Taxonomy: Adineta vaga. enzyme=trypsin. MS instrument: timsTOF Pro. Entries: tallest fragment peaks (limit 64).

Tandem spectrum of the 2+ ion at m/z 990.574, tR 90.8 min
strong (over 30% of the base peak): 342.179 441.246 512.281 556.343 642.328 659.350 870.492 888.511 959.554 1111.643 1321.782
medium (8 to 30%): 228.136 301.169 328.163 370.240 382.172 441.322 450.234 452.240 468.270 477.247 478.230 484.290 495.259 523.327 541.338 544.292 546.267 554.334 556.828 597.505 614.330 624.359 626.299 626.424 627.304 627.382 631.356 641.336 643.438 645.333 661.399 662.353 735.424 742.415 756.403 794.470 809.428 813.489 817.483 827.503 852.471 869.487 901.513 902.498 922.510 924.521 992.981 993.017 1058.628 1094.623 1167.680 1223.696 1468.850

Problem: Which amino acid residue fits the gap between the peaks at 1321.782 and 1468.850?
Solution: For a gap of 147.068, the match is phenylalanine (F), with residue mass 147.068.

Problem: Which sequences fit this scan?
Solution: LNNVAFPIPLGSDQILLR, probability 99%

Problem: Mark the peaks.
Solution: y8 (901.513) | y10 (1111.643) | y12 (1321.782) | y12^2 (661.399) | y13 (1468.850) | b2 (228.136) | b3 (342.179) | b4 (441.246) | b5 (512.281) | b6 (659.350) | b7 (756.403) | b8 (869.487) | y10-NH3 (1094.623) | b5-NH3 (495.259) | b6-H2O (641.336) | b6-NH3 (642.328) | b8-NH3 (852.471) | a5 (484.290) | a6 (631.356) | int. NNV (328.163)

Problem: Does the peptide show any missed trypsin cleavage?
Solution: No.

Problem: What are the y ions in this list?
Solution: y8, y10, y12 and y13.

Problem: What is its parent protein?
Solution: Phospholipid-transporting ATPase (EDS130_LOCUS32734, A0A815GP42, Adineta ricciae), residues 208 to 225 (shared; other genes: 9).

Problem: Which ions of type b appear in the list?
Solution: b2, b3, b4, b5, b6, b7 and b8.